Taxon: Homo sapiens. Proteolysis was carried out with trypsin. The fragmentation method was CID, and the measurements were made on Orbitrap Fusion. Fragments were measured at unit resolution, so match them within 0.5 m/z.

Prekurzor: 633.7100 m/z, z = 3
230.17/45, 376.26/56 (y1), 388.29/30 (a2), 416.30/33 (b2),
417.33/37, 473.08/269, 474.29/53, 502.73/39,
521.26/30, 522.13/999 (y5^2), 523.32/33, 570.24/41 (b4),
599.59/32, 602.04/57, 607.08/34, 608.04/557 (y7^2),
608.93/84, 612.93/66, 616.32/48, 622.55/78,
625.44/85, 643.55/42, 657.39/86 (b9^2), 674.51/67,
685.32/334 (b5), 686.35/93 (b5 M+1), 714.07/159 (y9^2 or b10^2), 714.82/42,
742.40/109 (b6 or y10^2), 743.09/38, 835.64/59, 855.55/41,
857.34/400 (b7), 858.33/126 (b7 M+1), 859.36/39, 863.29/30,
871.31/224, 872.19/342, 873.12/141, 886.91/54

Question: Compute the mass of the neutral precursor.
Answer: Mass (neutral) 1898.108 Da, computed as (m/z − 1.00728) × 3.

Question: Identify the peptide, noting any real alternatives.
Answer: [TMT6plex]-GEGPDGDVK[TMT6plex]LPK[TMT6plex]
Certainty: secure
Other possibilities: n/a

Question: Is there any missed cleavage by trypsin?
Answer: It contains 1, located after K9.